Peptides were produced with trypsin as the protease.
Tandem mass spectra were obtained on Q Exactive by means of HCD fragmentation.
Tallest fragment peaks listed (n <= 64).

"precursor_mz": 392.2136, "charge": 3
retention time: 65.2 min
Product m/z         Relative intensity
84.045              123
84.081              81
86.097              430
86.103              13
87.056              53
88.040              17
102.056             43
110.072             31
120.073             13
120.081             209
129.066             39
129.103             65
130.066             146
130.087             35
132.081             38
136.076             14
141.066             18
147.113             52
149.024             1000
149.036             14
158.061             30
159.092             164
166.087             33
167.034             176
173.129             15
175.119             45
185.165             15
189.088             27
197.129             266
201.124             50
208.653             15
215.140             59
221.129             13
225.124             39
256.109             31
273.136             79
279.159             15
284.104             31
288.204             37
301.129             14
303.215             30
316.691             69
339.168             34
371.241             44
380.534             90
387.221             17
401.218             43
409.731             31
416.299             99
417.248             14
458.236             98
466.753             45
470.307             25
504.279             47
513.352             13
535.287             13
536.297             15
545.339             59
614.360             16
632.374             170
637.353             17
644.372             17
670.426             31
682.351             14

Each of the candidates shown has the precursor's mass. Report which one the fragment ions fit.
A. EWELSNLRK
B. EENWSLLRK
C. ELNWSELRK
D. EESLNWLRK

It is C, ELNWSELRK. Matches (b and y ions) = 4 for A, 4 for B, 9 for C and 4 for D.

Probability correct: 99%
Annotated peaks: 84.045 is imm(E-H2O), 84.081 is imm(K-NH3), 86.097 is imm(L/I), 87.056 is imm(N), 102.056 is a1, 129.103 is y1-H2O, 130.087 is y1-NH3, 147.113 is y1, 159.092 is imm(W), 208.653 is y3(2+), 215.140 is a2, 225.124 is b2-H2O, 303.215 is y2, 316.691 is y5(2+), 339.168 is b3-H2O, 401.218 is y6-NH3(2+), 409.731 is y6(2+), 416.299 is y3, 458.236 is y7-NH3(2+), 466.753 is y7(2+), 545.339 is y4, 614.360 is y5-H2O, 632.374 is y5